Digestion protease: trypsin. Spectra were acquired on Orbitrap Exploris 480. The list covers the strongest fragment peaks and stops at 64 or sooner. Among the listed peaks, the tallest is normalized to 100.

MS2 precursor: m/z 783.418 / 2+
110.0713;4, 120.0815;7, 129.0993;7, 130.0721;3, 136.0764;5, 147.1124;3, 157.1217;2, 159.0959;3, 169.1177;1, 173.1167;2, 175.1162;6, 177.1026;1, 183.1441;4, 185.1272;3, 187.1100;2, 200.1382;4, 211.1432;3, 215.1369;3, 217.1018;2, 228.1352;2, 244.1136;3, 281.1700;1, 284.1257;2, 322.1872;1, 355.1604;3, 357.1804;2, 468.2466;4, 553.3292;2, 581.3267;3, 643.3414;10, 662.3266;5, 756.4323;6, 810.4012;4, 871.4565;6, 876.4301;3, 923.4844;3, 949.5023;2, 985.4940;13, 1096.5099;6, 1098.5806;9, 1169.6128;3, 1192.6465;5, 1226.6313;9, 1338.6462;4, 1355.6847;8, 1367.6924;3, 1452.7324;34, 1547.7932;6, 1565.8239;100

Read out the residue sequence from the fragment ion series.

The precursor m/z of 783.418 at charge 2+ translates to a neutral mass of 1564.821 Da.

y series read C-terminus first; origin at water plus a proton (19.018):
y1 175.1162: +156.0984 = R
y? 643.3414: +468.2252 = unidentified residues
y? 756.4323: +113.0909 = L/I
y? 871.4565: +115.0242 = D
y? 985.4940: +114.0375 = N
y? 1098.5806: +113.0866 = L/I
y? 1169.6128: +71.0322 = A
y? 1226.6313: +57.0185 = G
y? 1355.6847: +129.0534 = E
y? 1452.7324: +97.0477 = P
MH+ exceeds the last y ion by 113.10, corresponding to L/I

The b ladder begins at 1.007 (a proton) and is read from the N-terminus:
b2 211.1432: +210.1359 = a gap that could be L/I + P
b? 468.2466: +257.1034 = a gap that could be A + W, or E + Q
b? 581.3267: +113.0801 = L/I
b? 810.4012: +229.0745 = a gap that could be D + N
b? 923.4844: +113.0832 = L/I

So far the sequence reads LPEGALNDL{468.2252}R, with masses in place of the unread parts. L stands for leucine or isoleucine, which have the same mass.

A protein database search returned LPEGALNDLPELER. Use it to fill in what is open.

The gap of 468.2252 is PELE, calculated 468.222.
Peptide mass: 1564.810 Da (calculated).

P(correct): 90%
Interpreted peaks: 175.1162 = y1 | 211.1432 = b2 | 284.1257 = internal PEG | 355.1604 = internal PEGA | 468.2466 = b5 | 581.3267 = b6 | 643.3414 = y5 | 756.4323 = y6 | 810.4012 = b8 | 871.4565 = y7 | 923.4844 = b9 | 985.4940 = y8 | 1098.5806 = y9 | 1169.6128 = y10 | 1226.6313 = y11 | 1338.6462 = y12-NH3 | 1355.6847 = y12 | 1452.7324 = y13 | 1565.8239 = p